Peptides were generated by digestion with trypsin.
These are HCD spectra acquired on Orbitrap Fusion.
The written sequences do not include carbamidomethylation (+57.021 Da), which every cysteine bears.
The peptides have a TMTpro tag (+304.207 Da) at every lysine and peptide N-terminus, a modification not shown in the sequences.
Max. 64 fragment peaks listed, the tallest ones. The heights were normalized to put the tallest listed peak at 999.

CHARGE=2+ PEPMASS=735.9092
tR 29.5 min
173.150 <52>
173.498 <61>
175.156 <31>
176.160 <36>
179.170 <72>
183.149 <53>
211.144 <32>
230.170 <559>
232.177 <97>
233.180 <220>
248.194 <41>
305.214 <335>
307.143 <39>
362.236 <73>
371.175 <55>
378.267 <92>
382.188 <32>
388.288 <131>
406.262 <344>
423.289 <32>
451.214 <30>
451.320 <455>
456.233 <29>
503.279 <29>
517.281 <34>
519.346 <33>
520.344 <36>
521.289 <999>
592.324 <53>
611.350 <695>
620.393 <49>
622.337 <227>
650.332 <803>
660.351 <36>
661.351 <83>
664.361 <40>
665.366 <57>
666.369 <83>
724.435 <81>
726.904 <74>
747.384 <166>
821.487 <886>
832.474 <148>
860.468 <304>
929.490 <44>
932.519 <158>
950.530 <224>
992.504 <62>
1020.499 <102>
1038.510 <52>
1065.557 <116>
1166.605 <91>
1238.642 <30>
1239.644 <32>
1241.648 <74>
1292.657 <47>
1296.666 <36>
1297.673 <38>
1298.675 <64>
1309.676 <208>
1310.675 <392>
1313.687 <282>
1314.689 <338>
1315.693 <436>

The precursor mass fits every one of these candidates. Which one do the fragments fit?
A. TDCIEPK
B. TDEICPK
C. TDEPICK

TDEPICK, listed as C. The number of matched b and y ions is 6 for A, 8 for B and 12 for C.

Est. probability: 0.99
Peak annotations: 521.29 is b2; 821.49 is y4; 650.33 is b3; 611.35 is y2; 451.32 is y1; 406.26 is b1; 305.21 is cleaved tag; 860.47 is b5; 622.34 is a3; 950.53 is y5; 747.38 is b4; 932.52 is y5-H2O; 832.47 is a5; 1065.56 is y6; 1020.50 is b6; 378.27 is a1; 724.44 is y3; 726.90 is precursor-H2O++; 992.50 is a6; 371.18 is int(PIC); 183.15 is int(PI-CO); 211.14 is int(PI); 503.28 is b2-H2O